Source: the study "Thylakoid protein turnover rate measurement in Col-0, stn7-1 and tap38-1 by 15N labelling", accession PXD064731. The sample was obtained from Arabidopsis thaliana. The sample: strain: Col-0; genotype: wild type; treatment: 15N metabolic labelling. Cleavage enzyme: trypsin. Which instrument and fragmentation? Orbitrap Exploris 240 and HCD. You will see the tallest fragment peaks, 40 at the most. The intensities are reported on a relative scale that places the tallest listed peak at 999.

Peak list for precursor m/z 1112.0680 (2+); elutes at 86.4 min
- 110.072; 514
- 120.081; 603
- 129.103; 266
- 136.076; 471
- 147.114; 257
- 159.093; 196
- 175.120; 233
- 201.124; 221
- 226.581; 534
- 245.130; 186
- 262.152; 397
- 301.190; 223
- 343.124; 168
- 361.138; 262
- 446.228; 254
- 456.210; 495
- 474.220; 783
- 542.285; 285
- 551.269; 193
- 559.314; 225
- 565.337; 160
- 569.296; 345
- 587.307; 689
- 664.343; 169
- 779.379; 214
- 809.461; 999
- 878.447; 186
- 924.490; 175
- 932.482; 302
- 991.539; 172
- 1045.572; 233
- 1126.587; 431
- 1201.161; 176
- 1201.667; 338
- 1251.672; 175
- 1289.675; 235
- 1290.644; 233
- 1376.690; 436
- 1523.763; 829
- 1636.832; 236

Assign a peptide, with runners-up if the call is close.
1. ISGSELIFSYTTDPFTFAVK (99%)

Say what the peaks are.
  809.461 y(7)
  1523.763 y(13)
  474.220 b(5)
  587.307 b(6)
  120.081 imm F
  456.210 b(5)-H2O
  136.076 imm Y
  1376.690 y(12)
  1126.587 y(10)
  569.296 b(6)-H2O
  129.103 y(1)-H2O
  361.138 SGSE internal
  147.114 y(1)
  446.228 a(5)
  1636.832 y(14)
  559.314 a(6)
  201.124 b(2)
  245.130 PF internal
  924.490 y(8)
  565.337 y(5)

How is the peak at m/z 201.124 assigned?
m/z 201.124, ion b(2), the first 2 residues (IS), charge 1+.

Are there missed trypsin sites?
No.